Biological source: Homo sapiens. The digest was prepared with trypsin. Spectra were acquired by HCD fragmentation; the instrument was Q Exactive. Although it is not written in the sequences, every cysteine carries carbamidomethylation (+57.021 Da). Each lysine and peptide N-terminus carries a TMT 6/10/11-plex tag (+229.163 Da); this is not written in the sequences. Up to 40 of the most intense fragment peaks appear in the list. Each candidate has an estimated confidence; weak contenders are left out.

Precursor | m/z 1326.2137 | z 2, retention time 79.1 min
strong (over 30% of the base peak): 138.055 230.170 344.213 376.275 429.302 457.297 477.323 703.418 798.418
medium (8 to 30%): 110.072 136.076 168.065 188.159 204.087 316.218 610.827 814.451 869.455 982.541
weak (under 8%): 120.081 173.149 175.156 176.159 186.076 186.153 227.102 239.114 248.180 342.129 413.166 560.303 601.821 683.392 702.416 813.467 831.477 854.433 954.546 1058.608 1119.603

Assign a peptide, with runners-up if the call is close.
1. NLPEDAIHTMIENLQPETK	99%

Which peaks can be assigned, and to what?
344.213: b1 | 230.170: intact tag | 703.418: y4 | 457.297: b2 | 798.418: b5 | 429.302: a2 | 376.275: y1 | 477.323: y2 | 869.455: b6 | 110.072: imm H | 982.541: b7 | 316.218: a1 | 610.827: b9 2+ | 814.451: y5-NH3 | 831.477: y5 | 601.821: b9-H2O 2+ | 683.392: b4 | 342.129: int(PED) | 413.166: int(PEDA) | 854.433: b13 2+ | 954.546: a7 | 239.114: int(HT) | 1119.603: b8 | 813.467: y5-H2O | 1058.608: y7 | 227.102: int(PE)

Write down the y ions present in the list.
y1, y2, y4, y5 and y7.

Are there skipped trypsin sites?
The peptide contains none.

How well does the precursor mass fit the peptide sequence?
The calculated m/z is 1326.2094, so the error is +3.3 ppm.